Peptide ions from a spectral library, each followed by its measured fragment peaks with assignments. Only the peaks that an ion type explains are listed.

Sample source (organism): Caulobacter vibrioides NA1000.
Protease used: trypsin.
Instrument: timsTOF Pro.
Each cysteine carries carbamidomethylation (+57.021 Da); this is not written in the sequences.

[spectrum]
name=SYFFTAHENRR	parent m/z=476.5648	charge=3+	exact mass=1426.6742
M/Z;I;assignment
1177.5863;100;y_9
1030.5156;42;y_8
557.2819;17;y_4-NH3
883.4513;14;y_7
391.7078;13;y_6++
1160.5608;11;y_9-NH3
507.2538;8;y_8-NH3++
223.1049;6;a_2
694.3357;6;y_5-NH3
782.4000;6;y_6
295.1425;5;internal-FF
866.4234;5;y_7-NH3
670.8227;5;y_10++
356.1823;4;y_5++
338.1468;3;internal-AHE
383.1914;3;y_6-NH3++
267.1507;2;internal-FF-CO
Chance of being right: 99%

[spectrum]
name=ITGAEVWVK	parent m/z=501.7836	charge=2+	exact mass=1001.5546
M/Z;I;assignment
788.4277;100;y_7
889.4783;93;y_8
432.2607;28;y_3
731.4122;24;y_6
660.3695;23;y_5
531.3300;17;y_4
357.1767;17;internal-GAEV
359.1534;12;internal-TGAE
258.1072;9;internal-GAE
246.1820;7;y_2
472.2395;5;b_5
871.4631;3;y_8-H2O
Chance of being right: 99%

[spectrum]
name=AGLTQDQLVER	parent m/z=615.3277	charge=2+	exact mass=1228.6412
M/Z;I;assignment
759.3980;100;y_6
988.5087;84;y_8
887.4569;81;y_7
644.3743;45;y_5
516.3121;26;y_4
606.3238;23;parent-H2O++
403.2296;20;y_3
870.4319;16;y_7-NH3
304.1599;15;y_2
1101.5996;15;y_9
315.2027;14;a_4
742.3773;12;y_6-NH3
343.1973;12;b_4
970.4820;10;y_8-H2O
444.2347;10;y_7++
542.2885;9;y_9-H2O++
1140.5978;8;y_10-H2O
242.1479;7;b_3
696.3242;6;b_7-H2O
357.1736;5;internal-DQL
325.1868;5;b_4-H2O
272.1602;4;internal-GLT
586.2839;3;b_6
810.3987;3;b_8-NH3
436.2240;3;y_7-NH3++ isotope
471.2536;3;b_5
435.7216;2;y_7-NH3++
827.4210;2;b_8
Chance of being right: 99%

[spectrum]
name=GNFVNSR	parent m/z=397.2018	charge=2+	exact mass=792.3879
M/Z;I;assignment
475.2643;100;y_4
376.1929;81;y_3
622.3300;76;y_5
359.1663;26;y_3-NH3
605.3087;6;y_5-NH3
458.2375;5;y_4-NH3
358.1815;5;y_3-H2O
Chance of being right: 90%

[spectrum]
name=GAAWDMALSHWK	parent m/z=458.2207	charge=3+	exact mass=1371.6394
M/Z;I;assignment
741.3993;100;y_6
557.2828;68;y_4
987.4709;63;y_8
470.2510;46;y_3
670.3696;45;y_5
872.4537;39;y_7
316.1675;19;y_2-NH3
483.2022;17;b_5-H2O
685.2827;12;b_7-H2O
Chance of being right: 99%